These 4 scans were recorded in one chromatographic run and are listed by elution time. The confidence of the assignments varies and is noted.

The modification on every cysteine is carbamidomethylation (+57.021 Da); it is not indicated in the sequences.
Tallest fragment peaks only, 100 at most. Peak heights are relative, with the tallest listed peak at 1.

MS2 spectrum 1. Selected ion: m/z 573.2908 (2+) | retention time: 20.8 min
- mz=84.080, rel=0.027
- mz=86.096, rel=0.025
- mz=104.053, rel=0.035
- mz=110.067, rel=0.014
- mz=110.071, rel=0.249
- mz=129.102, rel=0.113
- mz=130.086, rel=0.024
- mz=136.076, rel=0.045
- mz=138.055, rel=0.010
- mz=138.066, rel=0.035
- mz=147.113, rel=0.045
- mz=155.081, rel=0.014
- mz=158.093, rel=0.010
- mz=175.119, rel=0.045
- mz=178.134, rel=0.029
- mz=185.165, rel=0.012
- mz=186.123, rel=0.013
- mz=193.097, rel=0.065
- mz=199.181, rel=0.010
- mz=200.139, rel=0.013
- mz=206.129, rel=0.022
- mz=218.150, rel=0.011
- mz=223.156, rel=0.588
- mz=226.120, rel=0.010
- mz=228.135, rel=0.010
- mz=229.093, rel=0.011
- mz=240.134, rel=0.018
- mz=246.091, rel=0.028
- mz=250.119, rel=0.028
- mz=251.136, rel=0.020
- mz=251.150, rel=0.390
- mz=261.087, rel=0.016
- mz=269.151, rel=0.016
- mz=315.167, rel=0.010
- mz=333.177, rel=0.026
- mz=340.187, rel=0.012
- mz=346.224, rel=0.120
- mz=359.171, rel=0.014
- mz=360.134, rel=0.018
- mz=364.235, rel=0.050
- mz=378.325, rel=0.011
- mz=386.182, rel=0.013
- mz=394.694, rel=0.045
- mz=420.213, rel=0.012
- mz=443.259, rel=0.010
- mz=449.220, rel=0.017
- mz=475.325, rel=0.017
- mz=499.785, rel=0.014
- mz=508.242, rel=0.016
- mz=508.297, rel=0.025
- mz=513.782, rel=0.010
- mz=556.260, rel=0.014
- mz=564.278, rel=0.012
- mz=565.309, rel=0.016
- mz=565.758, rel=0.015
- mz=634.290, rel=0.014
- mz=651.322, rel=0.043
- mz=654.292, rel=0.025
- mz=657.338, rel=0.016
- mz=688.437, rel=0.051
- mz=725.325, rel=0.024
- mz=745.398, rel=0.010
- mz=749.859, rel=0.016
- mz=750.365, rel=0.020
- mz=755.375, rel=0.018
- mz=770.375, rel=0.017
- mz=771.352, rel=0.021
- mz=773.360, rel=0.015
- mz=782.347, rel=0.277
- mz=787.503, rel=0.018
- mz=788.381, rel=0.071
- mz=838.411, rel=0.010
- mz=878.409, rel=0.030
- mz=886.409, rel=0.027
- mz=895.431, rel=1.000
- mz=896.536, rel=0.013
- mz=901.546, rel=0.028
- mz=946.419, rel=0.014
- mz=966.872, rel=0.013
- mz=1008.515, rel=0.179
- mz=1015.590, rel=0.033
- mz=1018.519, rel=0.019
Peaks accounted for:
y_1 +R: 175.119
y_5: 654.292
y_6 +A: 725.325
y_7 +G: 782.347
y_8 +L: 895.431
y_9 +I: 1008.515
b_2 +HI: 251.150
b_3 +L: 364.235
y_1-NH3: 158.093
y_8-NH3: 878.409
b_3-H2O: 346.224
b_8-H2O++: 420.213
a_2: 223.156
immonium L/I: 86.096
immonium M: 104.053
immonium H: 110.071
Ranked matches: {"HILGAM[Dioxidation]TTNR": 0.90}
Precursor neutral mass: 1144.567 Da

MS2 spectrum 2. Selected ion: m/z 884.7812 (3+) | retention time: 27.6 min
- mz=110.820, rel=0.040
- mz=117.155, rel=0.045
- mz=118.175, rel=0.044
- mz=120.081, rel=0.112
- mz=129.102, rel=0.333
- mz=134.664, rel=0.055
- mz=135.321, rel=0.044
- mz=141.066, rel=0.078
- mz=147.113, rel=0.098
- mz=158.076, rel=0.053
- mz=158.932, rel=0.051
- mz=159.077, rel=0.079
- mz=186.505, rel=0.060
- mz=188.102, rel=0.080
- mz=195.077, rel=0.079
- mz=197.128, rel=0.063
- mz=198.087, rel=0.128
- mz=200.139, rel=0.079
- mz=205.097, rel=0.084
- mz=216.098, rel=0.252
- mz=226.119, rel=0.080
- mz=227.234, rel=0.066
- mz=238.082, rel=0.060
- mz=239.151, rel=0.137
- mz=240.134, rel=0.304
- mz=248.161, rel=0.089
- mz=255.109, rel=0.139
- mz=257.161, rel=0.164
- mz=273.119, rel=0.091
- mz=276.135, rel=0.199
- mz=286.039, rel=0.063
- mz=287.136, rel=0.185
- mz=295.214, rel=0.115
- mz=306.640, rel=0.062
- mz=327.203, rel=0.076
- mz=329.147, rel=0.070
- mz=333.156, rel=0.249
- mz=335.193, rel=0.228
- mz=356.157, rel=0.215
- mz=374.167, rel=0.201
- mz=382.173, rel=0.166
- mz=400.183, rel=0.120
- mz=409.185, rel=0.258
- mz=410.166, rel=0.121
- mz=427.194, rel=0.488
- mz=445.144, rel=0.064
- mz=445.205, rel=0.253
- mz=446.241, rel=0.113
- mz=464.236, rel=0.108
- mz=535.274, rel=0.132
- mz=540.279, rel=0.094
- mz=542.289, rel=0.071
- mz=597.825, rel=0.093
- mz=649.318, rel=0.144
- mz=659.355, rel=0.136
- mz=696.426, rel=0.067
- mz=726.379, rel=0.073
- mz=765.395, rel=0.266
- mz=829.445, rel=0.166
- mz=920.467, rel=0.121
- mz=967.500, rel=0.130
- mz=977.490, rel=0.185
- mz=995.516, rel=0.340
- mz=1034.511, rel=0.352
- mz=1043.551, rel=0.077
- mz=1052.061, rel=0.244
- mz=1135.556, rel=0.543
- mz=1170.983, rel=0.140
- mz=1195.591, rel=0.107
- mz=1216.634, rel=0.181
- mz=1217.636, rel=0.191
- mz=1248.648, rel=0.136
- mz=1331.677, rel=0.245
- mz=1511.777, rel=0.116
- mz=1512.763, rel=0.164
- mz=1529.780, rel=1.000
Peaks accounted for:
y_1 +K: 147.113
y_2 +T: 248.161
y_3 +S: 335.193
y_4 +E: 464.236
y_8: 920.467
y_10 +GG: 1034.511
b_2 +GT: 159.077
b_3 +N: 273.119
b_4 +T: 374.167
b_5 +A: 445.205
y_1-H2O: 129.102
b_2-H2O: 141.066
b_3-H2O: 255.109
b_4-H2O: 356.157
b_5-H2O: 427.194
b_6-H2O: 540.279
int TGG-H2O: 198.087
int TGG: 216.098
int NTA: 287.136
int GFQ: 333.156
int IGFQ: 446.241
immonium F: 120.081
Ranked matches: {"GTNTAIGFQKPMTITGGGT[Formyl]LDVESTK": 0.35}
Precursor neutral mass: 2651.322 Da

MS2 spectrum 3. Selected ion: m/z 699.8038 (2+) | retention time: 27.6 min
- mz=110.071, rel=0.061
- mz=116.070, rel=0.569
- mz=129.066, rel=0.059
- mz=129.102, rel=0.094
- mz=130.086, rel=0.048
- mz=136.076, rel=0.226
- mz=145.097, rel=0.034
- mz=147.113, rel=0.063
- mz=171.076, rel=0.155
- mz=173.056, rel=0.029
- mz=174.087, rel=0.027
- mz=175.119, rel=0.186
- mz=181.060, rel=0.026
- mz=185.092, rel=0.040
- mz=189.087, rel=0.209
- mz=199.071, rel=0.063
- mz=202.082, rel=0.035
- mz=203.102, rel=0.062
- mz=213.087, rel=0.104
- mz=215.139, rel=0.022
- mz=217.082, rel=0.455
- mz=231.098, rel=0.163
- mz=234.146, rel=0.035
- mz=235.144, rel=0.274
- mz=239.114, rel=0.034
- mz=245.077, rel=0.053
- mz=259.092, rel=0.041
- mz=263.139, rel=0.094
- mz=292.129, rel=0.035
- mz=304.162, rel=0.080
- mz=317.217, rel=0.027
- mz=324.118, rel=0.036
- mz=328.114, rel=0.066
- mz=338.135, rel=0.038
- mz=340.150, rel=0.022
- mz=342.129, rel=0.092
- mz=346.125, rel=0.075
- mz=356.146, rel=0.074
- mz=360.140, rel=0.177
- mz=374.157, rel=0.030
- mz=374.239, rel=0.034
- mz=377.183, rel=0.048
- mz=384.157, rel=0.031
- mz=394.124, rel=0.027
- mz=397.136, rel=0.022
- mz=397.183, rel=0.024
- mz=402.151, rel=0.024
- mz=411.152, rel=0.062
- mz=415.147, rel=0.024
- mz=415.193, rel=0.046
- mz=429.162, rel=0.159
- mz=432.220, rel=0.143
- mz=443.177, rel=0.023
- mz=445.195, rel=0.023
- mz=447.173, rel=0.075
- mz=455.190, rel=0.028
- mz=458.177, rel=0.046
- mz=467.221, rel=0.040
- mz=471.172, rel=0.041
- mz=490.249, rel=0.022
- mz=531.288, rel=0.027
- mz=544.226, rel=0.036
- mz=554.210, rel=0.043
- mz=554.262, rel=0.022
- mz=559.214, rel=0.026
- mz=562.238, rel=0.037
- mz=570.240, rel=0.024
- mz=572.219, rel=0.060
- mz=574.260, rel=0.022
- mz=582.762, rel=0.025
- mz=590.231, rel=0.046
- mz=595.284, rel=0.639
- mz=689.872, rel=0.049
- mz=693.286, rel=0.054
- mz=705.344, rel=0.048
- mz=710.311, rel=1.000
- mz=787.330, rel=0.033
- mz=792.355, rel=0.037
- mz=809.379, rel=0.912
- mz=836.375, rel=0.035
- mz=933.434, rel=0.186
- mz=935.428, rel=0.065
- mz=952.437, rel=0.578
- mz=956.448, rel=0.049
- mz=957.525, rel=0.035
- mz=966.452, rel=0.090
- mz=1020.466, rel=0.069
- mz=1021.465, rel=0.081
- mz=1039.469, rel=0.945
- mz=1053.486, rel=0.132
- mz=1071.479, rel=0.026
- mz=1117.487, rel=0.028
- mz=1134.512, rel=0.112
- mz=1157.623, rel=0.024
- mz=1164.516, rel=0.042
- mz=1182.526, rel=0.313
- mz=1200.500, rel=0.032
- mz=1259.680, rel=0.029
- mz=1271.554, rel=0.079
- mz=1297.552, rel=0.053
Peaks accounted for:
y_1 +R: 175.119
y_2 +E: 304.162
y_3 +Q: 432.220
y_4 +Y: 595.284
y_5 +D: 710.311
y_6 +V: 809.379
y_7 +E[Methyl]: 952.437
y_8 +S: 1039.469
y_9 +E[Methyl]: 1182.526
y_10 +D: 1297.552
b_2 +TD: 217.082
b_3 +E[Methyl]: 360.140
b_4 +S: 447.173
b_5 +E[Methyl]: 590.231
y_3-NH3: 415.193
y_5-NH3: 693.286
y_6-NH3: 792.355
y_8-H2O: 1021.465
y_9-H2O: 1164.516
y_9-H2O++: 582.762
b_2-H2O: 199.071
b_3-H2O: 342.129
b_4-H2O: 429.162
b_5-H2O: 572.219
a_2: 189.087
a_5: 562.238
int E[Methyl]S-CO: 203.102
int E[Methyl]S-H2O: 213.087
int E[Methyl]S: 231.098
int DE[Methyl]: 259.092
int YQ: 292.129
int DE[Methyl]S-H2O: 328.114
int DE[Methyl]S: 346.125
int E[Methyl]SE[Methyl]-H2O: 356.146
int E[Methyl]SE[Methyl]: 374.157
int SE[Methyl]VD: 445.195
immonium Y: 136.076
Ranked matches: {"TDE[Methyl]SE[Methyl]VDYQER": 0.90}
Precursor neutral mass: 1397.593 Da

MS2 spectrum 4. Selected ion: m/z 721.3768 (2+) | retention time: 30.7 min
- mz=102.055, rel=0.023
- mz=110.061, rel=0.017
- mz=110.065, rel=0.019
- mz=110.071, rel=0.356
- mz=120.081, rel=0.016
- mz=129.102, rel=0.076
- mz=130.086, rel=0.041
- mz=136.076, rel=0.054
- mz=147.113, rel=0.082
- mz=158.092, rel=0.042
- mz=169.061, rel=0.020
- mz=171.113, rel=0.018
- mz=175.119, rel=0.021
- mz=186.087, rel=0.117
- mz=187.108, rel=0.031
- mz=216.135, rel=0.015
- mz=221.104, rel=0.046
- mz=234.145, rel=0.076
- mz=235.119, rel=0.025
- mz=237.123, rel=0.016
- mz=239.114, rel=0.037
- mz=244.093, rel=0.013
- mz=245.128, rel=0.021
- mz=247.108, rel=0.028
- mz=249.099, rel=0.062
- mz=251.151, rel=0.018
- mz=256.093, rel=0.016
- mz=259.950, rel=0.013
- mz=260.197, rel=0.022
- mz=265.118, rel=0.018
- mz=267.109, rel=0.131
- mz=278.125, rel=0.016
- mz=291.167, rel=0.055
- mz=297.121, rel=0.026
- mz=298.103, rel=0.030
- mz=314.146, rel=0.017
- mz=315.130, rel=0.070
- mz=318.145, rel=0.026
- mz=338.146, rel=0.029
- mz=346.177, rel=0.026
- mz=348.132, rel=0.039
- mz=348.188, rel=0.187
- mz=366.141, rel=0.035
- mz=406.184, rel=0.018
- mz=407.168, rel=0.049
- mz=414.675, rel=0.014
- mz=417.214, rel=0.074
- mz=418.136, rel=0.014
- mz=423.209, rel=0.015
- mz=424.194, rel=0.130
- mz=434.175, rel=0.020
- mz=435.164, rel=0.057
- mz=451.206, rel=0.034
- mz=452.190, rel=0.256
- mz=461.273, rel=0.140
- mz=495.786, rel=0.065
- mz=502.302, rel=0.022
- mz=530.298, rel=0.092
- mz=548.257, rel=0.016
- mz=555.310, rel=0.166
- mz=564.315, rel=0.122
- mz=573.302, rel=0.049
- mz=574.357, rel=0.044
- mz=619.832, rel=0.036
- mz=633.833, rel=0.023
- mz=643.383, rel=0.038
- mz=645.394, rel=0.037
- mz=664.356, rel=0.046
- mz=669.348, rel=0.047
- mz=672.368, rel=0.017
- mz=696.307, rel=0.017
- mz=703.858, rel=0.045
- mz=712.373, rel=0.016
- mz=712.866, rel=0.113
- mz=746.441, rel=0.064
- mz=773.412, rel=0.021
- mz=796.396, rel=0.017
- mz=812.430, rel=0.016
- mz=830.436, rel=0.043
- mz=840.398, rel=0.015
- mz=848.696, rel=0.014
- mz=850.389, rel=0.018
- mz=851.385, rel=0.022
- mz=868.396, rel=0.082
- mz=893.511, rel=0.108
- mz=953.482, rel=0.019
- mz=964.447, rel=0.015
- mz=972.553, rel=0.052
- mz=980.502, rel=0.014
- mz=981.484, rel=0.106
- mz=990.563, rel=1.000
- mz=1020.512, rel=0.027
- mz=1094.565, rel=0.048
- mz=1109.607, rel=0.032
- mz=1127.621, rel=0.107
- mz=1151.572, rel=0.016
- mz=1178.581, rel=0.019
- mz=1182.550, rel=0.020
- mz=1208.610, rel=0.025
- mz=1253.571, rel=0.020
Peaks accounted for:
y_1 +K: 147.113
y_2 +S: 234.145
y_3 +G: 291.167
y_4 +G: 348.188
y_5 +I: 461.273
y_6 +I: 574.357
y_7 +A: 645.394
y_8 +T: 746.441
y_9 +F: 893.511
y_10 +P: 990.563
y_10++: 495.786
y_11 +H: 1127.621
y_11++: 564.315
y_13++ +AQ[Deamidated]: 664.356
b_2 +NA: 186.087
b_3 +Q[Deamidated]: 315.130
b_4 +H: 452.190
b_6 +PF: 696.307
b_8 +TA: 868.396
b_9 +I: 981.484
b_10 +I: 1094.565
b_12 +GG: 1208.610
y_1-H2O: 129.102
y_1-NH3: 130.086
y_2-H2O: 216.135
y_10-H2O: 972.553
y_11-H2O: 1109.607
y_11-H2O++: 555.310
y_12-H2O++: 619.832
b_2-NH3: 169.061
b_3-H2O: 297.121
b_3-NH3: 298.103
b_4-H2O: 434.175
b_4-NH3: 435.164
b_8-H2O: 850.389
b_9-NH3: 964.447
a_2: 158.092
a_4: 424.194
a_8: 840.398
a_9: 953.482
precursor-H2O++: 712.373
precursor-NH3++: 712.866
int IG: 171.113
int HP: 235.119
int Q[Deamidated]H-CO: 239.114
int PF: 245.128
int Q[Deamidated]H: 267.109
int AQ[Deamidated]H: 338.146
int PFT: 346.177
int PFTA: 417.214
int PFTAI: 530.298
int PFTAII: 643.383
immonium H: 110.071
immonium F: 120.081
Ranked matches: {"NAQ[Deamidated]HPFTAIIGGSK": 0.98}
Precursor neutral mass: 1440.739 Da

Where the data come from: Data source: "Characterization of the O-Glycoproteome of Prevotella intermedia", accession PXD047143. The material is from Prevotella intermedia ATCC 25611 = DSM 20706. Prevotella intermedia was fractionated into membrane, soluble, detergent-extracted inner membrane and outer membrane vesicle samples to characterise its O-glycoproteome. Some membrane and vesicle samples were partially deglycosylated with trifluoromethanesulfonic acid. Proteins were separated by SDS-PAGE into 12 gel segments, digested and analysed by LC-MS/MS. Sample conditions: strain: ATCC 25611. Cleaved with trypsin. MS/MS acquired on Orbitrap Fusion Lumos.